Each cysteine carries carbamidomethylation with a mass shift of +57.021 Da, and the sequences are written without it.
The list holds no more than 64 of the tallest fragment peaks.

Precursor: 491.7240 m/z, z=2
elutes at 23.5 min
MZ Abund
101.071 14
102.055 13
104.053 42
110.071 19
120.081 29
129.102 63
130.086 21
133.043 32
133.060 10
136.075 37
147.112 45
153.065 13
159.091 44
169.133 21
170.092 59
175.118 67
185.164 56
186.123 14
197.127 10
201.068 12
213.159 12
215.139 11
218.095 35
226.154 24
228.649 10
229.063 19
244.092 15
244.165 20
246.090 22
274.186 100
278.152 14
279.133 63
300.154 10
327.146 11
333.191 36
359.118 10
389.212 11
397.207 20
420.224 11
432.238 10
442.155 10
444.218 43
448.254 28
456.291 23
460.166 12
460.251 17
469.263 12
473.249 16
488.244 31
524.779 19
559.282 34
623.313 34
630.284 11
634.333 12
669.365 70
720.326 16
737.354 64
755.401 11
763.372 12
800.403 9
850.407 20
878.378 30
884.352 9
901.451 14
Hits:
1. NMNYADVR (confidence 99%)
PTMs: none; Molecular formula: C40H63N13O14S; Calculated mass: 981.4338 Da; Precursor mass error: -0.4 ppm; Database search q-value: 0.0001; From protein: alpha-L-fucosidase (LOC116289591, A0A6P8HA12); Location: 304-311; Residues the ladder does not order: N1-M2
Labelled peaks:
  274.19 y2
  175.12 y1
  737.35 y6
  104.05 Imm-M
  136.08 Imm-Y
  218.10 a2
  623.31 y5
  246.09 b2
  229.06 b2-17
  460.25 y4
  720.33 y6-17
  389.21 y3

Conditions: The sample material stems from Actinia fragacea. Sample details: material: nematocysts; extract: SDT buffer protein extract, trypsin digest. The proteins had been digested by trypsin. Note that the instrument was Q Exactive HF.